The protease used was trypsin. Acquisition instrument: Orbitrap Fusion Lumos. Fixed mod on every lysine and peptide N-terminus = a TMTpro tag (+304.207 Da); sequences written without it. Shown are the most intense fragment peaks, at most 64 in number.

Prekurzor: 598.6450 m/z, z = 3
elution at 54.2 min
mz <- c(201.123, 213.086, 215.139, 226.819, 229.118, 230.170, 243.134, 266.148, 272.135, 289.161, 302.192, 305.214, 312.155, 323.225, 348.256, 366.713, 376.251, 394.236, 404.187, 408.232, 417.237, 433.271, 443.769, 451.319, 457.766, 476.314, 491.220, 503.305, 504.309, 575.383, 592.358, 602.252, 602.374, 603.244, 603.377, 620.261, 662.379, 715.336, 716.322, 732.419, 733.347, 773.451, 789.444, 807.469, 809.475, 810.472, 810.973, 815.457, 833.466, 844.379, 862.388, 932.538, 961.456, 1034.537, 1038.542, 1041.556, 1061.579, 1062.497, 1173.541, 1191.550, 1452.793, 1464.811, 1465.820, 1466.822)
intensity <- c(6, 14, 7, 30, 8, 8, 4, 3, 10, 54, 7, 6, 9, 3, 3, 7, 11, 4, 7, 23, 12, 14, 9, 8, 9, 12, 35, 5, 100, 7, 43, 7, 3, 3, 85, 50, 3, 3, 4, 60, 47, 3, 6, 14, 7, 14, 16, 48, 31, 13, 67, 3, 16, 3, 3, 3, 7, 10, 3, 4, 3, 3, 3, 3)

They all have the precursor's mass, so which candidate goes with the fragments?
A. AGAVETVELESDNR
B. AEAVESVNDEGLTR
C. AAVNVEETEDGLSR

A
b and y ions with a match: 17 for A, 1 for B and 1 for C.

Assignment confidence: 99%
Assigned peaks:
504.309	b3
603.377	b4
862.388	y7
732.419	b5
289.161	y2
620.261	y5
815.457	b6-H2O
733.347	y6
491.220	y4
833.466	b6
961.456	y8
433.271	b2
844.379	y7-H2O
476.314	a3
376.251	b1
1062.497	y9
272.135	y2-NH3
229.118	internal-VE
215.139	internal-EL-CO
404.187	y3
602.252	y5-H2O
575.383	a4
1061.579	b8
201.123	internal-TV
305.214	intact tag
243.134	internal-EL
1191.550	y10
716.322	y6-NH3
348.256	a1
1173.541	y10-H2O
932.538	b7
715.336	y6-H2O